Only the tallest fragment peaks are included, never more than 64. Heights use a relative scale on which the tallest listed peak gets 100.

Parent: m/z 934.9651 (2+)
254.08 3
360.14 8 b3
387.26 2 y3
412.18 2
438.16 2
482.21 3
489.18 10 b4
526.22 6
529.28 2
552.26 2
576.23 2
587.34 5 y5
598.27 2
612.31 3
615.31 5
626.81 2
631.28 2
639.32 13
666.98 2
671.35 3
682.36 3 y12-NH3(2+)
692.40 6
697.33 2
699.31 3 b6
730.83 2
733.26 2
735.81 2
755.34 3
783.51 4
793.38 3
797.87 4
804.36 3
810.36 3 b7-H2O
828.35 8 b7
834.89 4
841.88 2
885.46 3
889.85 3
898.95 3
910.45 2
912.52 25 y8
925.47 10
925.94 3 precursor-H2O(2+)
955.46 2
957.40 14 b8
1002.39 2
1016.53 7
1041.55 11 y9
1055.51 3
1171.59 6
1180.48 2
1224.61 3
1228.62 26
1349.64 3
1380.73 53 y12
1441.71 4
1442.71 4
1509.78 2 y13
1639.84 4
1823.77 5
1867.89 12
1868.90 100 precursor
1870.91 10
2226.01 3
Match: TEEEPLEEPLDEALVR
Match confidence: 90%
Alternative assignments: none
Mods: none; Monoisotopic mass: 1867.9051 Da; Precursor error: +5.6 ppm; Share of listed intensity explained: 54%; Source protein: Ubiquitin-like modifier-activating enzyme 7 (UBA7, P41226); Neutral mass: 1867.916 Da

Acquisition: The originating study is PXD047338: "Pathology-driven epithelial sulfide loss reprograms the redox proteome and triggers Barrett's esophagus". Sample from Homo sapiens. For digestion, trypsin was used. Data acquired on timsTOF Pro 2.